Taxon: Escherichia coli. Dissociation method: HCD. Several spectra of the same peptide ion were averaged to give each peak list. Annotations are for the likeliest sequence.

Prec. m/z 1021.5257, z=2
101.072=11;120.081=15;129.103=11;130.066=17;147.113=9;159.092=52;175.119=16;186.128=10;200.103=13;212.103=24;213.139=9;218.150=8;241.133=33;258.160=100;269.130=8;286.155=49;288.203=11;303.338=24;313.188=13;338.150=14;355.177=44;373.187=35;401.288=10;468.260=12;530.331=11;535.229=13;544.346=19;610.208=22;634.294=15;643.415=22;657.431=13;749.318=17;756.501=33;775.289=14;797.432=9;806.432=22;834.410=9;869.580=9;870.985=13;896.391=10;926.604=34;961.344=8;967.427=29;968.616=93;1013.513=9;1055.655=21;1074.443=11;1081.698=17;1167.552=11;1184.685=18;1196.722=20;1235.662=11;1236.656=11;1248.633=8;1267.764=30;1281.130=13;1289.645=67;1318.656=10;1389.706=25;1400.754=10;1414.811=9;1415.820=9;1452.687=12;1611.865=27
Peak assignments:
147.113 → y1+ +K
218.150 → y2+ +A
544.346 → y6+
657.431 → y7+ +L
968.616 → y10+ +PTL
1081.698 → y11+ +I
1196.722 → y12+ +D
1267.764 → y13+ +A
870.985 → y17++
775.289 → b7+
961.344 → b9+ +AD
1074.443 → b10+ +I
129.103 → y1-H2O+
610.208 → b6-H2O+
120.081 → imm F
Shortlist: {"EGDPNDFADIPTLLGGLVAK": "99%"}
Mods: none; Backbone bonds with an ion: 9 of 19; Stretches of unproven order: E1-D3, P4-F7, P11-L13, G15-V18